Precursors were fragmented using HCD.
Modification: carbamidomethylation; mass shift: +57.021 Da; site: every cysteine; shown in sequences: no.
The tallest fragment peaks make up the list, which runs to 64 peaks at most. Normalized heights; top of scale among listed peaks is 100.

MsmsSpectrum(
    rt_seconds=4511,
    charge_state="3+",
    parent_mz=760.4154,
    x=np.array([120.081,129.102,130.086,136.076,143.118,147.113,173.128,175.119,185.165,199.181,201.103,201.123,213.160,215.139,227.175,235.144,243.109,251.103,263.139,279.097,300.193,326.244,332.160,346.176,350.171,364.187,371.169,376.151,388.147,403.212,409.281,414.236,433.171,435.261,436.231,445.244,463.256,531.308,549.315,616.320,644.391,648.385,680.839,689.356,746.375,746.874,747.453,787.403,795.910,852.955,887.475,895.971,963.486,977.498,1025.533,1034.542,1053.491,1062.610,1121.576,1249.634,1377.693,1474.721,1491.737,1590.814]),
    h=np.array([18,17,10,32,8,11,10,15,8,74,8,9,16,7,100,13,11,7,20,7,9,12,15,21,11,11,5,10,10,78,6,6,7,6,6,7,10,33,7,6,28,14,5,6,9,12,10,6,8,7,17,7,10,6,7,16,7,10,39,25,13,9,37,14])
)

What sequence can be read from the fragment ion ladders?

With a charge of 3+, the precursor at m/z 760.4154 amounts to 2278.224 Da as a neutral molecule.

From the C-terminus, the y series, with water plus one proton (19.018) as its origin:
y1 175.119: +156.101 = R
y3 403.212: +228.093 = a gap that fits D + L/I, or E + V, or M + P, or N + N (order open)
y4 531.308: +128.096 = K
y5 644.391: +113.083 = L/I
y7 887.475: +243.084 = a gap that fits D + Q, or E + N, or G + W (order open)
y8 1034.542: +147.067 = F
y9 1121.576: +87.034 = S
y10 1249.634: +128.058 = Q
y11 1377.693: +128.059 = Q
y12 1491.737: +114.044 = N
y13 1590.814: +99.077 = V
How far from the last y ion to MH+? 688.42 = a gap of unknown composition

Take a proton (1.007) as the start and read the b series from the N-terminus:
b2 227.175: +226.168 = maybe L/I + L/I
b3 326.244: +99.069 = V

Joining the ladders at b 326.244 and y 1590.814: 363.18 = a gap of unknown composition

Sequence with mass gaps: (226.168 Da)V(363.18 Da)VNQQSF(243.084 Da)LK(228.093 Da)R. I and L are not distinguished.

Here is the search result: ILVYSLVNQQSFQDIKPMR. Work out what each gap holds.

- IL: calculated 226.168, observed 226.168
- YSL: calculated 363.179, observed 363.18
- QD: calculated 243.086, observed 243.084
- PM: calculated 228.093, observed 228.093
Total: 2278.214 Da calculated, 2278.224 Da from the precursor.

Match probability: 99%
Annotation: imm(F) (120.081); imm(Y) (136.076); SL-28 internal (173.128); y1 (175.119); LV-28 internal (185.165); a2 (199.181); SL internal (201.123); LV internal (213.160); b2 (227.175); VY-28 internal (235.144); NQ internal (243.109); YS internal (251.103); VY internal (263.139); SLV internal (300.193); b3 (326.244); VYS-18 internal (332.160); YSL-18 internal (346.176); VYS internal (350.171); YSL internal (364.187); NQQ internal (371.169); y3 (403.212); SLVN internal (414.236); LVYS internal (463.256); y4 (531.308); y10-18(2+) (616.320); y5 (644.391); y11-17(2+) (680.839); y11(2+) (689.356); y12(2+) (746.375); y12(2+) M+1 (746.874); y13(2+) (795.910); y7 (887.475); y15(2+) (895.971); y16(2+) (977.498); y8 (1034.542); y9 (1121.576); y10 (1249.634); y11 (1377.693); y12-17 (1474.721); y12 (1491.737); y13 (1590.814)